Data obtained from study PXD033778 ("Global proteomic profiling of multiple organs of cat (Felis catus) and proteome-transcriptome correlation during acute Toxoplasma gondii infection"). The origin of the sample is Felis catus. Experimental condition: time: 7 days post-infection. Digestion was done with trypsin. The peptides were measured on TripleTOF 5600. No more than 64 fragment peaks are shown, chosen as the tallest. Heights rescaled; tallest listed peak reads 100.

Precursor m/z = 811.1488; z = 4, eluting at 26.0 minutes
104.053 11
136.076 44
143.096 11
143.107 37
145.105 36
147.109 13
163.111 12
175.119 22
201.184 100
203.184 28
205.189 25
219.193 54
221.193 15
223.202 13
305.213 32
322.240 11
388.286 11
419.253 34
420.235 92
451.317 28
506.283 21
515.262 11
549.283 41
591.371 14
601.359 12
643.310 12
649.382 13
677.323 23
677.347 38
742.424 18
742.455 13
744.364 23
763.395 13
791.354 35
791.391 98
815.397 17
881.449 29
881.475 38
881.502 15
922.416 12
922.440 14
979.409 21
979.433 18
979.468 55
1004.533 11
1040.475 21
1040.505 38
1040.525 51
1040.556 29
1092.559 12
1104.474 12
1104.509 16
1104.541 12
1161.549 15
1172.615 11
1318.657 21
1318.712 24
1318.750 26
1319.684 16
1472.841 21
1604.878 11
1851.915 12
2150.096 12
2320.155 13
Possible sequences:
1. [iTRAQ8plex]-DEQNMGLSFYTDK[iTRAQ8plex]PQATQEQM[Oxidation]R, probability 90%
Chemical formula: C123[13C]14H217N37[15N]2O47S2 | Share of listed intensity explained: 31% | Backbone bonds with an ion: 8 of 21 | Precursor neutral mass: 3240.566 Da
Ions assigned:
* 175.119 = y1
* 1104.509 = y9
* 2320.155 = y17
* 420.235 = b1
* 549.283 = b2
* 677.347 = b3
* 791.391 = b4
* 922.416 = b5
* 979.433 = b6
* 744.364 = y6-CH4SO
* 815.397 = y7-CH4SO
* 1161.549 = b8-H2O
* 649.382 = int(TDK[iTRAQ8plex])
* 104.053 = imm. M
* 136.076 = imm. Y
* 305.213 = intact tag